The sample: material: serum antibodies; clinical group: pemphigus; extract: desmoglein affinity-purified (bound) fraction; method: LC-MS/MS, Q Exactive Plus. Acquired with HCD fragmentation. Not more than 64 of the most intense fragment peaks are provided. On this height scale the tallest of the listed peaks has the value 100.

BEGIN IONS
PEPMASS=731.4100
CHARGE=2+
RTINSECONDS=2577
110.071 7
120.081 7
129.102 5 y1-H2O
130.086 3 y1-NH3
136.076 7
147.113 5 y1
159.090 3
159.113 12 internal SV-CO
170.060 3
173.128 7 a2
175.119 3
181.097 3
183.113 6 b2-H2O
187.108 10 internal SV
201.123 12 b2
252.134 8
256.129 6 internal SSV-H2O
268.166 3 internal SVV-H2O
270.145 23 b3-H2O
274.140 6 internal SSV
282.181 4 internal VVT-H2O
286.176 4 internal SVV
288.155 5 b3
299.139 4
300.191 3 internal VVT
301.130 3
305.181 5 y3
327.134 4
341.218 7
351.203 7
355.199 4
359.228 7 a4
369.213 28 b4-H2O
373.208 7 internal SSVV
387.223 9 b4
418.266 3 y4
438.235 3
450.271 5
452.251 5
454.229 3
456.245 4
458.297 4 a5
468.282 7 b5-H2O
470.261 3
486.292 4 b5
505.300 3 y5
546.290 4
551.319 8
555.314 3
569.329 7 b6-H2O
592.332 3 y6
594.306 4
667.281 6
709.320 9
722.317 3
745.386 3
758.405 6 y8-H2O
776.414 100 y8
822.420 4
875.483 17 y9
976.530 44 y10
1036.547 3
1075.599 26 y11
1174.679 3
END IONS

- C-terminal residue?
  Lysine [K].

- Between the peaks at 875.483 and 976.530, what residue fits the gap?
  It works out to 101.047, which fits threonine (T) (residue mass 101.048).

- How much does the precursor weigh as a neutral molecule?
  1460.805 Da. Working: subtract the proton mass 1.00728 from the m/z, then multiply by 2.

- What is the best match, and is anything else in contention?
  LSSVVTVPSSSLGTK
Reliability: 99%

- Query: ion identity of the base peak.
  mz=776.414; ion=y8; description=the last 8 residues (PSSSLGTK), charge 1+

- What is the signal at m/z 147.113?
  m/z 147.113 is due to y1, that is, the last residue (K), charge 1+.